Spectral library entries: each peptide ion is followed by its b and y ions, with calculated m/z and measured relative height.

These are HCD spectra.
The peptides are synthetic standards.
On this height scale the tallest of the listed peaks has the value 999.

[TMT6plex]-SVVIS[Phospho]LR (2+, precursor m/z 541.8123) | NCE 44
175.119  999 = y1
288.203  290 = y2
317.202  390 = b1
416.271  869 = b2
515.339  929 = b3
628.423  150 = b4

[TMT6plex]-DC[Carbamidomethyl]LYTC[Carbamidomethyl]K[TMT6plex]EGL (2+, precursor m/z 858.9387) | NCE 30
345.197  799 = b1
505.228  330 = b2
618.312  370 = b3
675.424  150 = y4
700.359  370 = b7²⁺
764.881  999 = b8²⁺
781.375  400 = b4
793.391  370 = b9²⁺
835.455  240 = y5
882.423  180 = b5
936.502  390 = y6
1042.453  80 = b6
1099.566  310 = y7
1212.650  130 = y8
1372.680  300 = y9

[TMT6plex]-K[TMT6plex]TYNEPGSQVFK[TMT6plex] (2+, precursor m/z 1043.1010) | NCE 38
376.276  709 = y1
523.344  739 = y2
587.428  619 = b1
622.413  290 = y3
624.853  70 = b7²⁺
668.369  80 = b8²⁺
688.476  210 = b2
732.398  280 = b9²⁺
750.471  90 = y4
781.933  70 = b10²⁺
837.503  130 = y5
851.539  180 = b3
894.525  90 = y6
965.582  480 = b4
991.577  999 = y7
1094.625  749 = b5
1120.620  80 = y8
1234.663  90 = y9
1248.699  80 = b7
1335.731  90 = b8
1397.726  90 = y10
1463.789  140 = b9
1498.774  140 = y11
1562.858  70 = b10

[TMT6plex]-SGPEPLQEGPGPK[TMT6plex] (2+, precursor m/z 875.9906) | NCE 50
317.202  999 = b1
374.224  909 = b2
376.276  270 = y1
471.276  140 = b3
473.328  509 = y2
530.350  200 = y3
600.319  569 = b4
627.403  200 = y4
684.424  130 = y5
697.372  140 = b5
810.456  70 = b6
813.467  20 = y6
938.514  30 = b7

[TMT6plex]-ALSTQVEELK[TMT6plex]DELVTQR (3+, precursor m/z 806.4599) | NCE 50
175.119  559 = y1
301.207  999 = b1
303.178  110 = y2
404.225  120 = y3
414.291  470 = b2
501.323  390 = b3
503.294  50 = y4
602.371  240 = b4
616.378  160 = y5
730.430  380 = b5
745.420  270 = y6
829.498  120 = b6
836.980  20 = b11²⁺
844.475  140 = y12²⁺
860.447  60 = y7
958.541  130 = b7
1087.583  100 = b8
1200.667  30 = b9

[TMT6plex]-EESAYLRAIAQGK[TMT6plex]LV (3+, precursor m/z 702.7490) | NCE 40
231.170  100 = y2
359.213  420 = b1
488.255  420 = b2
539.790  370 = b7²⁺
575.287  320 = b3
588.428  130 = y3
592.887  60 = y9²⁺
631.851  80 = b9²⁺
645.450  619 = y4
646.325  749 = b4
667.369  90 = b10²⁺
730.961  80 = y11²⁺
731.399  90 = b11²⁺
759.909  80 = b12²⁺
773.508  400 = y5
809.388  999 = b5
809.996  350 = y13²⁺
844.545  619 = y6
874.517  300 = y14²⁺
922.472  260 = b6
957.629  180 = y7
1028.667  210 = y8

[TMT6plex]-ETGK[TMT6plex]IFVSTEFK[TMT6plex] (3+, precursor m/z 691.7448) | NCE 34
359.213  250 = b1
376.276  410 = y1
437.774  350 = b4²⁺
460.260  80 = b2
494.316  549 = b5²⁺
523.344  480 = y2
567.850  999 = b6²⁺
617.384  869 = b7²⁺
652.387  280 = y3
660.900  370 = b8²⁺
711.424  180 = b9²⁺
753.434  250 = y4
775.945  420 = b10²⁺
778.976  30 = y9²⁺
807.487  140 = y10²⁺
840.466  579 = y5
849.479  160 = b11²⁺
858.011  320 = y11²⁺
874.540  40 = b4
939.535  220 = y6
987.624  30 = b5
1086.603  190 = y7
1134.692  30 = b6

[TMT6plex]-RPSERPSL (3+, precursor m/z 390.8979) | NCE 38
132.102  538 = y1
193.639  884 = b1²⁺
219.134  192 = y2
285.682  192 = b3²⁺
316.187  423 = y3
350.203  999 = b4²⁺
386.271  154 = b1
393.211  192 = y7²⁺
428.254  154 = b5²⁺
472.288  307 = y4
476.780  77 = b6²⁺
520.296  38 = b7²⁺
601.330  307 = y5
688.362  461 = y6
699.399  230 = b4
785.415  615 = y7